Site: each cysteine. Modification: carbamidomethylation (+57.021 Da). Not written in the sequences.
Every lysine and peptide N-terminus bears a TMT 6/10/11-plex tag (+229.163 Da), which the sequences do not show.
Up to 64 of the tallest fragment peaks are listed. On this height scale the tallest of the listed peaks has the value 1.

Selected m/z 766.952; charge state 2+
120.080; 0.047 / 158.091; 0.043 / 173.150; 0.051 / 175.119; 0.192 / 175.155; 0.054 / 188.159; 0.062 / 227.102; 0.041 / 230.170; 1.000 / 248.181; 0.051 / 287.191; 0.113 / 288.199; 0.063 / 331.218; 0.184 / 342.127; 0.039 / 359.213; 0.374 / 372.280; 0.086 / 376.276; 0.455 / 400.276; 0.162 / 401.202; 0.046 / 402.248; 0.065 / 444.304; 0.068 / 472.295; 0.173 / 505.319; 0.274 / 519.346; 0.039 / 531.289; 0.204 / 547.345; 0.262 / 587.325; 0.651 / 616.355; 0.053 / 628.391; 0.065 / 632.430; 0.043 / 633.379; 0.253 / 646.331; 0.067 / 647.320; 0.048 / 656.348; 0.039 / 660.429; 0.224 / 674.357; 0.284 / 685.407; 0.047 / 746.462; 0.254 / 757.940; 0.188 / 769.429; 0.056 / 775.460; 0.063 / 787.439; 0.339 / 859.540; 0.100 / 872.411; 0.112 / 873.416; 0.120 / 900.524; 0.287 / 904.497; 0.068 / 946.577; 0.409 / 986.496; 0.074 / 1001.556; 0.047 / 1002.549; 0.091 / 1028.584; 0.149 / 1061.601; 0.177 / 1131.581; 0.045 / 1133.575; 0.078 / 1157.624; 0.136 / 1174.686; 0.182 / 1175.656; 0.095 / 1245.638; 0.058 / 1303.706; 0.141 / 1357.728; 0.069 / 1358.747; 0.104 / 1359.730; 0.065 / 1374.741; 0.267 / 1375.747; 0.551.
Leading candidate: ELDSLLQEK (99%)
Elemental formula: C62[13C]8H119N13[15N]2O22; Matched intensity: 59%; Cleavages seen: 8 of 8; Protein's organism: Mus musculus; Neutral mass: 1531.889 Da; Order not fixed by the main ion series: none
Fragment matches: y1 = 376.28; y2 = 505.32; y3 = 633.38; y4 = 746.46; y5 = 859.54; y6 = 946.58; y7 = 1061.60; y8 = 1174.69; b1 = 359.21; b2 = 472.30; b3 = 587.33; b4 = 674.36; b5 = 787.44; b6 = 900.52; b7 = 1028.58; b8 = 1157.62; y3-NH3 = 616.36; b4-H2O = 656.35; b5-H2O = 769.43; a1 = 331.22; a2 = 444.30; precursor-H2O++ = 757.94; whole tag = 230.17
Apparently also in the isolation window: GLFLPEDENLR/2 at m/z 766.42, with y1 = 175.12; b2 = 400.28; y3 = 402.25; y4 = 531.29; b3 = 547.35; b4 = 660.43; y7 = 872.41; b7 = 1001.56; b10 = 1357.73

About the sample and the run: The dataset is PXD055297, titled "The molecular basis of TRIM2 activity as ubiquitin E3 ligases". Species in the dataset: Homo sapiens and Mus musculus. Conditions of this sample: method: TMT isobaric labelling, high pH reversed-phase fractionation, nanoLC-MS/MS DDA; fraction: fraction 11. Proteins were digested with trypsin. MS2 fragmentation method: HCD.